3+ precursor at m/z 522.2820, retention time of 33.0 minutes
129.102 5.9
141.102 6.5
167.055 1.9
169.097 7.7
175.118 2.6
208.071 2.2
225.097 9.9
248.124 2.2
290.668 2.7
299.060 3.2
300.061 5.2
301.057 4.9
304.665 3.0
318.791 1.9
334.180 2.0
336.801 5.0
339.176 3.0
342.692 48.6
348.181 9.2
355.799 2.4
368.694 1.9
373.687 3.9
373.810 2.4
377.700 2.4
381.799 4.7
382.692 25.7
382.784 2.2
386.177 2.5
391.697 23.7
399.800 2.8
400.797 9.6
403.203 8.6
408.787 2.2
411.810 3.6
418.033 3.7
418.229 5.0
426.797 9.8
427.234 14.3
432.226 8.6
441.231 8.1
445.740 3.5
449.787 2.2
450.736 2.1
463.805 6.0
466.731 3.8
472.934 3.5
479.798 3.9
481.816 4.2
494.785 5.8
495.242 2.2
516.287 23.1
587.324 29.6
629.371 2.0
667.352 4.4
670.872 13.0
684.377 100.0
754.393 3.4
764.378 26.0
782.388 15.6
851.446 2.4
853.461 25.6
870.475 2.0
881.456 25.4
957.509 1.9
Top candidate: SHNRISSVPAINNR [confident, 99%]
PTMs: none
Formula: C64H109N25O21
Calculated mass: 1563.8230 Da
Matched intensity: 76%
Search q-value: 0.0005
Taxon: Homo sapiens
Order not fixed by the main ion series: S1-H2, N3-R4
Labelled peaks: y6 (684.377), y6 2+ (342.692), y5 (587.324), b7-H2O (764.378), b7-H2O 2+ (382.692), a8 (853.461), b8 (881.456), b7 2+ (391.697), y4 (516.287), b7 (782.388), y12 2+ (670.872), b2 (225.097), b6 2+ (348.181), b8-H2O 2+ (432.226), y3 (403.203), b8 2+ (441.231), int. PA (169.097), int. PA-CO (141.102), y6-NH3 (667.352), a7 (754.393), b5 2+ (304.665), b6-H2O 2+ (339.176), y1 (175.118), y3-NH3 (386.177), b4 (495.242), b4 2+ (248.124), y6-NH3 2+ (334.180), y8 (870.475), y9 (957.509)

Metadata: The analysed material came from Homo sapiens. Recorded for this sample: material: tumor tissue; clinical group: clear cell renal cell carcinoma; extract: HLA class II peptides (Tü39 and L243 immunoprecipitation). Note that the peptides were measured with no protease digestion. Setup: LTQ Orbitrap, HCD.